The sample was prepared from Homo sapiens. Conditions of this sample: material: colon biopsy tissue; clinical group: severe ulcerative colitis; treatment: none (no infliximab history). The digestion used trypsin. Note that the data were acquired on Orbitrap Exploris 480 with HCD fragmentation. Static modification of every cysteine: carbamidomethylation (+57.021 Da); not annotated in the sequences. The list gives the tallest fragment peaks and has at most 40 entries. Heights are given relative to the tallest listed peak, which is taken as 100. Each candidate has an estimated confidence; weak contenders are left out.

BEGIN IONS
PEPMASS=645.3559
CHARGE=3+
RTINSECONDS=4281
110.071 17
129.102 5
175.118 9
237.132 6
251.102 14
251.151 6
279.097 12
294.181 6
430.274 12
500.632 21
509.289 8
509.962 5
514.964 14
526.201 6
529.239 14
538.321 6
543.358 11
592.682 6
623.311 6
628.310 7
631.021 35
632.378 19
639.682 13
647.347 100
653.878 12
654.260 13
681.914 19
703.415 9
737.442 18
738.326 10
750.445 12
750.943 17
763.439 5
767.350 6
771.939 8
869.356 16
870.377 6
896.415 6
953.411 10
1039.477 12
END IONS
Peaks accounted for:
| m/z | ion |
|---|---|
| 737.442 | y7 |
| 110.071 | Imm-H |
| 529.239 | b4 |
| 251.102 | a2 |
| 514.964 | y14(3+) |
| 639.682 | p-NH3(3+) |
| 279.097 | b2 |
| 430.274 | y4 |
| 653.878 | y12(2+) |
| 543.358 | y5 |
| 703.415 | y13(2+) |
| 175.118 | y1 |
| 771.939 | y14(2+) |
| 628.310 | b5 |
| 538.321 | y10-NH3(2+) |
| 763.439 | y14-NH3(2+) |
Suggested sequence: DYIHVVDLAK(+43.01)GHIAALR
Confidence: 80%